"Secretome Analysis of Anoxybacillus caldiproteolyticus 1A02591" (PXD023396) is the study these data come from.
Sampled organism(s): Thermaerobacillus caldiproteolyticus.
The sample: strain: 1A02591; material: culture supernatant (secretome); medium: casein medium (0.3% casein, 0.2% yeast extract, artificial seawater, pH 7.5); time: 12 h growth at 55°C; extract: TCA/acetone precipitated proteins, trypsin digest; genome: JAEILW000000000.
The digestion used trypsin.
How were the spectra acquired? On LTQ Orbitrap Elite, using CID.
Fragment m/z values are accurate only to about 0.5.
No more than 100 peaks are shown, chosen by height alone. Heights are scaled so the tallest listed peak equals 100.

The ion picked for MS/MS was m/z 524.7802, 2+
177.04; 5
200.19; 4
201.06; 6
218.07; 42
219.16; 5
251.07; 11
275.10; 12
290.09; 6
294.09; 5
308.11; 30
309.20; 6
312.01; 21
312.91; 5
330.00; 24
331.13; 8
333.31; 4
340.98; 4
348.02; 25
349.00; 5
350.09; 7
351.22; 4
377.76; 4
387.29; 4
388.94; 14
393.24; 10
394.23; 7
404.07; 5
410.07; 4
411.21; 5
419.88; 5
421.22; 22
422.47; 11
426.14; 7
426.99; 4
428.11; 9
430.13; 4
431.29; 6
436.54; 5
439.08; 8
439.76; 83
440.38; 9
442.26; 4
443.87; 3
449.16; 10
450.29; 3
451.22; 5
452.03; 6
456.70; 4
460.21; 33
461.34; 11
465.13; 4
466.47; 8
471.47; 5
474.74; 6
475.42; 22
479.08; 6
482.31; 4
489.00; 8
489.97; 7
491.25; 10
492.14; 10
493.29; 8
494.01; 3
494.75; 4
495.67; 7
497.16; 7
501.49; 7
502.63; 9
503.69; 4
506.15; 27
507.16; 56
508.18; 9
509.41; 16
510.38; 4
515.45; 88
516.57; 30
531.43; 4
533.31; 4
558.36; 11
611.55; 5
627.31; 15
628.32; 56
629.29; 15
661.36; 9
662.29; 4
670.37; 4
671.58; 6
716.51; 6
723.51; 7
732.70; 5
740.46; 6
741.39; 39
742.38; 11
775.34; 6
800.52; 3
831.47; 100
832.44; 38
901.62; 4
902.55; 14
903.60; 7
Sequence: VAHLHSAN[+0.9840]AK
How sure: 0.99
PTMs: deamidation on N8; Molecular formula: C45H73N15O14; Theoretical neutral mass: 1047.5461 Da; Share of listed intensity explained: 48%; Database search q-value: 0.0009; Organism: Thermaerobacillus caldiproteolyticus; Order not shown by the fragments: S6-A7
Fragment annotation:
* 831.47 = b8
* 515.45 = p-H2O(2+)
* 439.76 = y8(2+)
* 628.32 = y6
* 218.07 = y2
* 741.39 = y7
* 832.44 = b8+i
* 308.11 = b3
* 475.42 = y9(2+)
* 421.22 = b4
* 629.29 = y6+i
* 627.31 = b6-H2O
* 902.55 = b9
* 742.38 = y7+i
* 558.36 = b5
* 491.25 = y5
* 393.24 = a4
* 903.60 = b9+i
* 290.09 = b3-H2O
* 333.31 = y3
* 200.19 = y2-H2O